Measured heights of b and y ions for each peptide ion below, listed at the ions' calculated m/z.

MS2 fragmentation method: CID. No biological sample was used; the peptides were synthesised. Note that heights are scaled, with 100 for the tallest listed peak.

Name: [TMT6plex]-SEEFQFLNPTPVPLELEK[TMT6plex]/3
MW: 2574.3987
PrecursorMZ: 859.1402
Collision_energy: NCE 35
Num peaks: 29
376.276 10 y1
430.768 2 y5(2+)
446.245 2 b2
479.295 48 y6(2+)
505.318 10 y2
528.829 2 y7(2+)
575.287 6 b3
577.355 40 y8(2+)
618.402 13 y3
627.879 2 y9(2+)
676.405 100 y10(2+)
722.356 6 b4
733.427 42 y11(2+)
747.445 10 y4
789.969 7 y12(2+)
850.414 21 b5
927.532 1 y14(2+)
957.582 65 y6
997.483 25 b6
1001.067 1 y15(2+)
1056.650 3 y7
1110.567 38 b7
1153.703 56 y8
1224.610 77 b8
1254.751 5 y9
1351.803 20 y10
1422.710 13 b10
1465.846 4 y11
1618.831 6 b12

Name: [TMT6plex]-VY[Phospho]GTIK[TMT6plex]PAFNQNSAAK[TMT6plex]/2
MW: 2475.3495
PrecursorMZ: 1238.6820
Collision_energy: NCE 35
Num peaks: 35
376.276 8 y1
447.313 6 y2
518.350 4 y3
572.268 3 b2
605.382 5 y4
629.290 1 b3
684.888 2 b8(2+)
719.425 5 y5
730.337 2 b4
758.422 1 b9(2+)
815.444 6 b10(2+)
817.475 4 y11(2+)
843.422 6 b5
847.484 5 y6
874.017 2 y12(2+)
879.473 1 b11(2+)
936.495 26 b12(2+)
953.052 3 y14(2+)
961.526 13 y7
980.011 2 b13(2+)
1051.048 5 b15(2+)
1074.566 12 y15(2+)
1108.595 9 y8
1179.632 10 y9
1200.679 90 b6
1276.685 100 y10
1368.769 6 b8
1515.838 7 b9
1629.881 5 b10
1633.943 23 y11
1747.027 7 y12
1757.939 4 b11
1848.074 1 y13
1871.982 4 b12
1905.096 4 y14

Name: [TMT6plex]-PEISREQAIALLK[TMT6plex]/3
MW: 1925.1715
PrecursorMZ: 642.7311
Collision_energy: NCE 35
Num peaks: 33
301.726 3 y3(2+)
376.276 78 y1
393.786 3 y5(2+)
406.745 14 b5(2+)
456.266 43 b2
471.266 16 b6(2+)
489.360 81 y2
535.296 35 b7(2+)
557.855 16 y8(2+)
569.350 27 b3
570.814 68 b8(2+)
602.444 59 y3
627.356 70 b9(2+)
635.906 8 y9(2+)
656.382 11 b4
662.875 100 b10(2+)
673.481 89 y4
679.422 11 y10(2+)
719.417 86 b11(2+)
735.964 89 y11(2+)
775.959 35 b12(2+)
786.565 30 y5
800.485 19 y12(2+)
812.483 5 b5
857.602 16 y6
941.525 3 b6
985.661 11 y7
1069.584 3 b7
1114.703 8 y8
1140.621 5 b8
1253.705 5 b9
1324.742 3 b10
1437.826 5 b11

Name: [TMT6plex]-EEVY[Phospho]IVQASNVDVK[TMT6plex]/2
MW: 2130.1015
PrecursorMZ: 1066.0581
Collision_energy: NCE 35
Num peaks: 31
359.213 27 b1
376.276 59 y1
475.344 100 y2
481.279 3 y7(2+)
488.255 32 b2
545.309 2 y8(2+)
587.324 30 b3
590.371 35 y3
651.385 1 y10(2+)
689.440 9 y4
772.900 7 y11(2+)
803.482 30 y5
822.434 10 y12(2+)
830.353 36 b4
890.514 64 y6
943.438 67 b5
961.552 62 y7
1042.506 88 b6
1089.610 41 y8
1170.565 67 b7
1188.679 46 y9
1241.602 46 b8
1301.763 33 y10
1328.634 5 b9
1442.677 11 b10
1541.745 31 b11
1544.792 23 y11
1643.861 15 y12
1656.772 60 b12
1755.840 42 b13
1772.903 11 y13

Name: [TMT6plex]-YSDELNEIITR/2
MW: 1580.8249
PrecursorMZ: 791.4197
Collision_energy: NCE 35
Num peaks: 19
276.167 2 y2
389.251 4 y3
393.234 15 b1
480.266 7 b2
502.335 34 y4
595.292 100 b3
631.377 5 y5
724.335 29 b4
745.420 8 y6
837.419 18 b5
858.504 23 y7
951.462 13 b6
987.547 88 y8
1080.505 49 b7
1102.574 9 y9
1189.606 34 y10
1193.589 23 b8
1306.673 14 b9
1407.720 10 b10

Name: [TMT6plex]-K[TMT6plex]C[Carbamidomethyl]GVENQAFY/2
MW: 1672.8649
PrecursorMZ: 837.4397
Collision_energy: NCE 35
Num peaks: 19
329.150 1 y2
400.187 2 y3
516.799 12 b5(2+)
528.245 1 y4
573.821 18 b6(2+)
587.428 17 b1
637.850 83 b7(2+)
642.288 1 y5
673.369 100 b8(2+)
746.903 82 b9(2+)
747.459 37 b2
771.331 7 y6
804.480 15 b3
903.549 6 b4
1032.591 9 b5
1087.451 7 y9
1146.634 5 b6
1274.693 3 b7
1345.730 3 b8

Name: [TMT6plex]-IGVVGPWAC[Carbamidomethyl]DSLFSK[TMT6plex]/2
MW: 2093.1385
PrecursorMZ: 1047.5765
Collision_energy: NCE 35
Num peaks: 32
343.254 15 b1
376.276 11 y1
400.276 35 b2
463.308 22 y2
499.344 70 b3
598.413 63 b4
610.376 29 y3
655.434 35 b5
720.363 3 y10(2+)
723.460 9 y4
748.874 2 y11(2+)
752.487 1 b6
798.408 3 y12(2+)
810.492 100 y5
876.453 1 y14(2+)
925.519 15 y6
938.566 17 b7
1009.603 20 b8
1085.550 29 y7
1156.587 29 y8
1169.634 6 b9
1284.661 68 b10
1342.666 7 y9
1371.693 7 b11
1439.719 46 y10
1484.777 10 b12
1496.740 88 y11
1595.809 38 y12
1631.845 11 b13
1694.877 4 y13
1718.877 5 b14
1751.899 21 y14

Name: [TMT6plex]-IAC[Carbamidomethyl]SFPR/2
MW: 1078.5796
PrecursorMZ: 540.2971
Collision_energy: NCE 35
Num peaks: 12
175.119 11 y1
272.172 17 y2
343.254 28 b1
414.291 16 b2
419.240 8 y3
506.272 13 y4
574.322 12 b3
661.354 39 b4
666.303 19 y5
737.340 94 y6
808.422 100 b5
905.475 10 b6

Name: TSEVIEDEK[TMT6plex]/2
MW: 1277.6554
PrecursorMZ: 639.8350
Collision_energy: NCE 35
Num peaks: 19
189.087 2 b2
318.130 11 b3
375.198 5 y4(2+)
376.276 59 y1
417.198 37 b4
431.740 7 y5(2+)
481.274 6 y6(2+)
505.318 32 y2
530.282 39 b5
545.795 29 y7(2+)
620.345 65 y3
659.325 19 b6
749.388 100 y4
774.352 36 b7
862.472 82 y5
903.394 21 b8
961.540 19 y6
1090.583 6 y7
1177.615 1 y8